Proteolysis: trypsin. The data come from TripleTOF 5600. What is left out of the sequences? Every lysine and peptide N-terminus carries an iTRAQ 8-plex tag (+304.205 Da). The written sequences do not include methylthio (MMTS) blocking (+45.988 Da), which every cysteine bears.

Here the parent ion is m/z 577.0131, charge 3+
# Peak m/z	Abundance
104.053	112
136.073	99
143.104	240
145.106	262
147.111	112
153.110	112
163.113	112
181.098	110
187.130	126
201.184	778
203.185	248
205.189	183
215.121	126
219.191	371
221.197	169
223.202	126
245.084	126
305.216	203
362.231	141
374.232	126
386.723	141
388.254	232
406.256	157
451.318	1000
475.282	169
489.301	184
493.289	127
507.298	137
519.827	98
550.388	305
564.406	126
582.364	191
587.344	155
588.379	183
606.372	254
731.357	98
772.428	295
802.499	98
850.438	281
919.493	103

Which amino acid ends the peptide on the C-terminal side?
Lysine (K)

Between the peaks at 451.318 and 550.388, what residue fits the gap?
Gap: 99.070 | Match: valine (V) | Residue mass: 99.068

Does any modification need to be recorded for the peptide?
The answer is no.

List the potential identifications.
GPQNAFFLVK
Probability: 0.99

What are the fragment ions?
362.231: b1, 451.318: y1, 507.298: internal FFLV, 550.388: y2, 587.344: b3, 772.428: b5, 919.493: b6

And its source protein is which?
Transcriptional enhancer factor TEF-1 (TEAD1, P28347), residues 280 to 289.